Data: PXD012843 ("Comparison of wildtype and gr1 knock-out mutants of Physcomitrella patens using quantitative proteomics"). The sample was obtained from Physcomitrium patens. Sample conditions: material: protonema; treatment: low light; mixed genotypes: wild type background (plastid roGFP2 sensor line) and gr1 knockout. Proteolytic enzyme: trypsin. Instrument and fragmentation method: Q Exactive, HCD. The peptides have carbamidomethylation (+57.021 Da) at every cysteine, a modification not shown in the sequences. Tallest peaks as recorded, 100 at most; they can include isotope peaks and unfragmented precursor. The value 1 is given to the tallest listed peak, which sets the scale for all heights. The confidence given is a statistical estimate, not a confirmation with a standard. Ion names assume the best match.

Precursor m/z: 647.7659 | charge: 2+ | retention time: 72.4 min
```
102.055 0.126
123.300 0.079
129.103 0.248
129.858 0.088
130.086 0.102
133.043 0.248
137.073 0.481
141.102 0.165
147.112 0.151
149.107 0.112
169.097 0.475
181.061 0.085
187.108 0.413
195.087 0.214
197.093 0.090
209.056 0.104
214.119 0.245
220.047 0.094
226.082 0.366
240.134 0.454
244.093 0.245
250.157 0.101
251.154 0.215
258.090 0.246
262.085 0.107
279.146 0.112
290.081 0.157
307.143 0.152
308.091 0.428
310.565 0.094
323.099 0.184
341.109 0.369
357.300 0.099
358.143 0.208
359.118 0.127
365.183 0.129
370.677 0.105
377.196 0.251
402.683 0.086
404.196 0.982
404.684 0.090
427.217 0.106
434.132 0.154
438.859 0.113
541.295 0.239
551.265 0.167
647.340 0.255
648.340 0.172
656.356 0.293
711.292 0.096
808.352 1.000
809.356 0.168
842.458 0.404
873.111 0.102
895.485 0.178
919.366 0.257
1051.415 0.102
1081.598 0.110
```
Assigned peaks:
147.11: y1
307.14: y2
404.20: y3
551.27: y4
711.29: y5
808.35: y6
404.68: y6(2+)
1051.42: y8
244.09: b2
359.12: b3
129.10: y1-18
130.09: y1-17
919.37: y7-17
226.08: b2-18
341.11: b3-18
102.06: a1
133.04: Imm-C(cam)
809.36: y6 iso1
Shortlist:
1. ENDQPCFPCK	99%
Formula: C53H79N15O19S2 | Monoisotopic mass: 1293.5118 Da | Precursor mass error: +4.2 ppm | Explained intensity: 39% | Bond coverage: 8 of 9 | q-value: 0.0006